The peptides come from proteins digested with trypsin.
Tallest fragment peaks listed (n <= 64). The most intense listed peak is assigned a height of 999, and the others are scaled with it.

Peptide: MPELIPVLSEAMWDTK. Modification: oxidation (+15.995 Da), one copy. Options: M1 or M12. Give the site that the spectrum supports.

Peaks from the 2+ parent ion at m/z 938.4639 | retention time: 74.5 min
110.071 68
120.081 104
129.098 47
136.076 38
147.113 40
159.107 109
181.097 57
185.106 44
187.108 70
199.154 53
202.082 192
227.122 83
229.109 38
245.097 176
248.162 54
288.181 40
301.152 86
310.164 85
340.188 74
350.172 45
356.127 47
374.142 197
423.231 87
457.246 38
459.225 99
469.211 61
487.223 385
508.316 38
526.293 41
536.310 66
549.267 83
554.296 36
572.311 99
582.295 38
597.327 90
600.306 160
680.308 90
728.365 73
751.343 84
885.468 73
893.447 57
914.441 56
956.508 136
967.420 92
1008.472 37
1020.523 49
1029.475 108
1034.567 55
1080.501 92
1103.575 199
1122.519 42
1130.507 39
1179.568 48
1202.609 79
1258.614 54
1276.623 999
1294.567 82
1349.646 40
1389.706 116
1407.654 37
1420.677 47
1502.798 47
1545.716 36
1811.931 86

The answer is M1, corresponding to M[Oxidation]PELIPVLSEAMWDTK. M1 accounts for b3 at 374.142, b4 at 487.223 and y11 at 1276.623, which M12 cannot do.

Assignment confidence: 99%
Fragment ions:
| m/z | ion |
|---|---|
| 147.11 | y1 |
| 248.16 | y2 |
| 549.27 | y4 |
| 680.31 | y5 |
| 751.34 | y6 |
| 967.42 | y8 |
| 1080.50 | y9 |
| 1179.57 | y10 |
| 1276.62 | y11 |
| 1389.71 | y12 |
| 1502.80 | y13 |
| 245.10 | b2 |
| 374.14 | b3 |
| 487.22 | b4 |
| 600.31 | b5 |
| 1258.61 | y11-H2O |
| 181.10 | b2-CH4SO |
| 356.13 | b3-H2O |
| 469.21 | b4-H2O |
| 536.31 | b5-CH4SO |
| 582.30 | b5-H2O |
| 459.23 | a4 |
| 572.31 | a5 |
| 340.19 | internal-PEL |
| 597.33 | internal-PVLSEA |